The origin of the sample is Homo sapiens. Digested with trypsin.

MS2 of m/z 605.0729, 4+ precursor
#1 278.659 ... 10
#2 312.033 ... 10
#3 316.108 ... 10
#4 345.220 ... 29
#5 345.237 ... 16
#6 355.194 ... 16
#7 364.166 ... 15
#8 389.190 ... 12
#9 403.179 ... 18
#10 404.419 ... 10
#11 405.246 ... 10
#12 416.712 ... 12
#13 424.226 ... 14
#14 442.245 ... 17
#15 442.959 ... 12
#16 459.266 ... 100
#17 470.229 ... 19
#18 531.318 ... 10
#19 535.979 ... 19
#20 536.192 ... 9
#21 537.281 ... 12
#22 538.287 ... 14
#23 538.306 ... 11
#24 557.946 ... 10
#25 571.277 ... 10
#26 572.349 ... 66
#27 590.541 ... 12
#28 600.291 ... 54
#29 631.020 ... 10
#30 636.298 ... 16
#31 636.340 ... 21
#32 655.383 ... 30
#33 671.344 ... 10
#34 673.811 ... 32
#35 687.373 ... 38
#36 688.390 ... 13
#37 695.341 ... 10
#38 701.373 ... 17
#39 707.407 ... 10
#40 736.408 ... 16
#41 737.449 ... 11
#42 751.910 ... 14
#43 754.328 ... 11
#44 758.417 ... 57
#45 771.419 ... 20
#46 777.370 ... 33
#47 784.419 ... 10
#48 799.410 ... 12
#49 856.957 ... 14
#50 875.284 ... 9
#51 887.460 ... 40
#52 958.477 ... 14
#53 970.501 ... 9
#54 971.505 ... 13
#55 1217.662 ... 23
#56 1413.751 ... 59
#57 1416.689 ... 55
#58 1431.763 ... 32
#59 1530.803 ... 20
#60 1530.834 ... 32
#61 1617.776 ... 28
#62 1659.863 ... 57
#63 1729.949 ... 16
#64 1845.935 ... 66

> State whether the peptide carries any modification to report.
The answer is no.

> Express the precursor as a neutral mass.
Result 2416.262 Da; calc: (m/z − 1.00728) × 4.

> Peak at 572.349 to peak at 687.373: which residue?
The gap amounts to 115.024; the matching residue is aspartate (D) at residue mass 115.027.

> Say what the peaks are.
345.22 (y(3)), 389.19 (b(6)(2+)), 405.25 (b(3)), 442.25 (y(4)-17), 459.27 (y(4)), 537.28 (y(10)(2+)), 572.35 (y(5)), 687.37 (y(6)), 758.42 (y(7)), 771.42 (y(14)(2+)), 777.37 (b(6)), 856.96 (b(15)-18(2+)), 887.46 (y(8)), 971.51 (b(17)-17(2+)), 1413.75 (b(12)-18), 1431.76 (b(12)), 1530.83 (b(13)), 1659.86 (b(14)), 1845.94 (b(16))

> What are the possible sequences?
* LKYENEVALRQSVEADINGLR	99%

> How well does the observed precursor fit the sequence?
The calculated m/z is 605.0750, so the error is -3.5 ppm.

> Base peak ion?
That peak, m/z 459.266, is y(4): the last 4 residues (NGLR), charge 1+.